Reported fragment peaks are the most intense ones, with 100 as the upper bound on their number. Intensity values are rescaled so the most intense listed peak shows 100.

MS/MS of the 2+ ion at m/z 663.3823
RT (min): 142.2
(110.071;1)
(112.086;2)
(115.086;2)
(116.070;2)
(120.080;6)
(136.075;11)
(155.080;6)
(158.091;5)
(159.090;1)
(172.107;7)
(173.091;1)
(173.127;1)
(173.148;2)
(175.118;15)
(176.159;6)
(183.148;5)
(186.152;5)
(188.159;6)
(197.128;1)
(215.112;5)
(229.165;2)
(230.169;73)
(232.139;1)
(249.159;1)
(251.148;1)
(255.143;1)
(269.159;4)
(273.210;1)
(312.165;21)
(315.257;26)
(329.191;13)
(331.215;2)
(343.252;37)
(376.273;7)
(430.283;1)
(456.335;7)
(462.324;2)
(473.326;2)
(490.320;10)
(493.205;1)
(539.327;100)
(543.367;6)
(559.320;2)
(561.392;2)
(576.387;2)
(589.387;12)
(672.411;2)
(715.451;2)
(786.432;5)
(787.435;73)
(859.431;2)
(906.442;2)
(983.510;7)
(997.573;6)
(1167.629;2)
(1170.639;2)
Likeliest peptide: (tmt)-ILSEDPLPGR [near certain, 99%]
PTMs: a TMT 6/10/11-plex tag on the N-terminus; Formula: C56[13C]4H101N14[15N]O18; Monoisotopic mass: 1324.7554 Da; Share of listed intensity explained: 76%
Peak annotations:
mz,ion
175.118,y1
232.139,y2
329.191,y3
539.327,y5
983.510,y9
343.252,b1
456.335,b2
543.367,b3
672.411,b4
787.435,b5
997.573,b7
158.091,y1-NH3
215.112,y2-NH3
312.165,y3-NH3
315.257,a1
155.080,internal PG
112.086,imm. R-NH3
230.169,cleaved tag

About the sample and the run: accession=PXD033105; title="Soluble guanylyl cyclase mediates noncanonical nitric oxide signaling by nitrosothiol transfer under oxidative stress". The study's record names Mus musculus and Rattus norvegicus. Digestion enzyme: trypsin. Measurements were performed with Q Exactive HF as the instrument.